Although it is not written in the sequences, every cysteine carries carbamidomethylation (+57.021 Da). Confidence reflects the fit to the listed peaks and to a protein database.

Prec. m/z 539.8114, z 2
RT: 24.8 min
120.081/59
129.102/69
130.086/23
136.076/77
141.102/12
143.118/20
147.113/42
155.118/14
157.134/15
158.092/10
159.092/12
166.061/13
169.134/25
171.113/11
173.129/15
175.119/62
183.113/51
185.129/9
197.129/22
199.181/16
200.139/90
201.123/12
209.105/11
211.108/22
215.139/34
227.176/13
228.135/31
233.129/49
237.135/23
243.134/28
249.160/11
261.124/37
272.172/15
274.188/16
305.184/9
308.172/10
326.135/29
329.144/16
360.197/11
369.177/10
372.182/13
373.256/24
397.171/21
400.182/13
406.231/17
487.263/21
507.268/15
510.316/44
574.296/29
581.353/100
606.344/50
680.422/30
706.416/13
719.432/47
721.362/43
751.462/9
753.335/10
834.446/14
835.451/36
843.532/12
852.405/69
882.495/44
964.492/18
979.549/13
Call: VPYITVTGTK, very strong
PTMs: none | Formula: C50H83N11O15 | Calculated mass: 1077.6070 Da | Mass error: +1.1 ppm | Intensity explained: 26% | Observed mass: 1077.608 Da | Residues whose order the peaks leave open: T5-V6, G8-T9
Explained peaks: 129.102: y1-H2O, 130.086: y1-NH3, 136.076: immonium Y, 147.113: y1, 169.134: a2, 197.129: b2, 305.184: y3, 360.197: b3, 406.231: y4, 606.344: y6, 719.432: y7, 882.495: y8, 979.549: y9

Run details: Proteins were digested with trypsin. Spectra were acquired by HCD fragmentation; the instrument was Q Exactive HF.